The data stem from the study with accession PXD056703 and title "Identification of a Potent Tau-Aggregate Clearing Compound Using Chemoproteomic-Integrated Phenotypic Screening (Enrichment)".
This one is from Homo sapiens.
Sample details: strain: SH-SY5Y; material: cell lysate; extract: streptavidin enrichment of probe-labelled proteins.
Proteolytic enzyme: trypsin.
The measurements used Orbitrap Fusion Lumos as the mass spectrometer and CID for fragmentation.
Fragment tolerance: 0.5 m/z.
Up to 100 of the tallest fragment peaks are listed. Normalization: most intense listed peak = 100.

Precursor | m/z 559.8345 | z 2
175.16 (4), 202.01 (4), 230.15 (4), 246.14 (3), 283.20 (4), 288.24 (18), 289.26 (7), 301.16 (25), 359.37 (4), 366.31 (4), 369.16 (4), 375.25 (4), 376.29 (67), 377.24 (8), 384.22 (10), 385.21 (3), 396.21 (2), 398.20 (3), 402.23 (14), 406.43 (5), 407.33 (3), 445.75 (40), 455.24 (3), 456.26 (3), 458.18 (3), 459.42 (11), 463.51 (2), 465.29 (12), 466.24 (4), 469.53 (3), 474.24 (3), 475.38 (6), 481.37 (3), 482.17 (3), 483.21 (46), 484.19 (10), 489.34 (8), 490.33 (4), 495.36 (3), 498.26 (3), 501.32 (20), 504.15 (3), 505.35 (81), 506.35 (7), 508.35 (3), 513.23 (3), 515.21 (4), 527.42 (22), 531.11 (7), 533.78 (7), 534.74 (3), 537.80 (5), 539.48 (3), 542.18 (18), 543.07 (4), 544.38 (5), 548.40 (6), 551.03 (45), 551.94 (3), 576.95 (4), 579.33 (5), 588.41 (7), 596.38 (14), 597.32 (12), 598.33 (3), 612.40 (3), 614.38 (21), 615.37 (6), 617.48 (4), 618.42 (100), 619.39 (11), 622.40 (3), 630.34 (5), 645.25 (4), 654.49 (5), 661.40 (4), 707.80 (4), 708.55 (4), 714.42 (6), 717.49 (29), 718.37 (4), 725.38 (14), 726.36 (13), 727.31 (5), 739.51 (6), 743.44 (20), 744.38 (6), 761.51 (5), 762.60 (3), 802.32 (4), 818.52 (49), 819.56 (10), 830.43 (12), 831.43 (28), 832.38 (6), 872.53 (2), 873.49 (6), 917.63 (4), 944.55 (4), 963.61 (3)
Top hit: NSVTVLEK[TMT6plex]
Probability correct: 99%
Alternatives: none
PTMs: a TMT 6/10/11-plex tag on K8
Elemental formula: C46[13C]4H88N11[15N]O16
Calculated mass: 1117.6546 Da
Mass error: -0.1 ppm
Matched intensity: 60%
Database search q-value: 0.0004
Protein: HAUS augmin-like complex subunit 6 (HAUS6, Q7Z4H7)
Organism: Homo sapiens
Measured neutral mass: 1117.654 Da
Order not shown by the fragments: N1-S2
Ions assigned: y3 618.42, y2 505.35, y1 376.29, y5 818.52, b5-H2O 483.21, parent-H2O++ 551.03, y4 717.49, b3 301.16, b6 614.38, b7 743.44, b5 501.32, b6-H2O 596.38, b7-H2O 725.38, b4 402.23, y6++ 459.42, y3 M+1 619.39, b4-H2O 384.22, y5 M+1 819.56, b5-H2O M+1 484.19, y1 M+1 377.24, y2 M+1 506.35, b7 M+1 744.38, b6 M+1 615.37, y6 917.63, b2 202.01, y4 M+1 718.37, b3-H2O 283.20